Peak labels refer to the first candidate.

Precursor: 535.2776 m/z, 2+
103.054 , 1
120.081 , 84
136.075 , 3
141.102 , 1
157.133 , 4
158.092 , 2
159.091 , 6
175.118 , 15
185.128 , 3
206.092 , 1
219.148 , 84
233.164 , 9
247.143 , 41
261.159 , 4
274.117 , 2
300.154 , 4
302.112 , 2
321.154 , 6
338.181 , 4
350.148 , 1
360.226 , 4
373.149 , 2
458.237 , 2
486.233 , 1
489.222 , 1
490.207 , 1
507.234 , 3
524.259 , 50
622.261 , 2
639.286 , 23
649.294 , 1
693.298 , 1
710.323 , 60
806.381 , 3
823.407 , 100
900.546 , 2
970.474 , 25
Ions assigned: 175.118: y(1) +R | 338.181: y(2) +Y | 524.259: y(3) +W | 639.286: y(4) +D | 710.323: y(5) +A | 823.407: y(6) +L | 970.474: y(7) +F | 247.143: b(2) +VF | 360.226: b(3) +L | 158.092: y(1)-NH3 | 321.154: y(2)-NH3 | 507.234: y(3)-NH3 | 622.261: y(4)-NH3 | 693.298: y(5)-NH3 | 806.381: y(6)-NH3 | 219.148: a(2) | 157.133: internal LA-CO | 185.128: internal LA | 233.164: internal FL-CO | 261.159: internal FL | 274.117: internal DW-CO | 300.154: internal LAD | 302.112: internal DW | 350.148: internal WY | 373.149: internal ADW | 486.233: internal LADW | 120.081: imm. F | 136.075: imm. Y | 159.091: imm. W
Call: VFLADWYR
Probability correct: 99%
Calculated monoisotopic mass: 1068.5393 Da
Share of listed intensity explained: 98%
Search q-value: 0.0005
Precursor neutral mass: 1068.541 Da
Order not shown by the fragments: none

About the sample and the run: Ancient human dental calculus specimens were analysed to compare how the demineralisation acid (EDTA or HCl) and the protein extraction method (ultrafiltration, acetone precipitation or SP3 magnetic beads) affect recovered proteome complexity and sequence coverage. Soluble and insoluble (GuHCl) protein fractions were processed separately or pooled, with extraction blanks run alongside. Protease used: trypsin.